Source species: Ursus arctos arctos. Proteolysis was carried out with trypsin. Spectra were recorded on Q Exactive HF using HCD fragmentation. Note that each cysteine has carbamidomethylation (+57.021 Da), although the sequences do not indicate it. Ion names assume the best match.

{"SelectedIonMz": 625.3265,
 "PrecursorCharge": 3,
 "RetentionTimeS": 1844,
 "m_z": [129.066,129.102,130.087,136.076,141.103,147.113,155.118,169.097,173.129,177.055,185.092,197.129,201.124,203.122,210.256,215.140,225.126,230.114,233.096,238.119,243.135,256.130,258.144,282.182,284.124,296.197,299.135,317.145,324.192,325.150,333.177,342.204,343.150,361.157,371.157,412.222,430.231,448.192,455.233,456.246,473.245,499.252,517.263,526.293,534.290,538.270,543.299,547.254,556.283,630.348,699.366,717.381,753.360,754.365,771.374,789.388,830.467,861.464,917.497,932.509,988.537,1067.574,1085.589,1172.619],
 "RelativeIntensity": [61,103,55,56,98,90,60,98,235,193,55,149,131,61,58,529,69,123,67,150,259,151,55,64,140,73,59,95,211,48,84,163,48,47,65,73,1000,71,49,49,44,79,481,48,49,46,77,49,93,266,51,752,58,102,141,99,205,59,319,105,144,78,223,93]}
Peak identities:
y1 +K	147.113
y3 +GE	333.177
y4 +P	430.231
y5 +S	517.263
y6 +L	630.348
y7 +S	717.381
y8 +L	830.467
y9 +S	917.497
y10 +A	988.537
y11 +P	1085.589
y11^2+	543.299
y12 +S	1172.619
b2 +EI	243.135
b3 +V	342.204
b4 +M	473.245
b7 +TQS	789.388
y1-H2O	129.102
y1-NH3	130.087
y2-H2O	258.144
y4-H2O	412.222
y5-H2O	499.252
y7-H2O	699.366
y11-H2O	1067.574
y11-H2O^2+	534.290
b2-H2O	225.126
b3-H2O	324.192
b4-H2O	455.233
b5-H2O	556.283
b7-H2O	771.374
a2	215.140
int. PA-CO	141.103
int. PA	169.097
int. SL-CO	173.129
int. SP	185.092
int. SL	201.124
int. TQ	230.114
int. MT	233.096
int. SPA-H2O	238.119
int. SPA	256.130
int. PGE	284.124
int. TQS-H2O	299.135
int. TQS	317.145
int. MTQ	361.157
int. SPGE	371.157
int. PASLS	456.246
Ranking:
  EIVMTQSPASLSLSPGEK, very strong
Modifications: none
Elemental formula: C80H136N20O29S
Intensity explained: 84%
Cleavages seen: 14 of 17
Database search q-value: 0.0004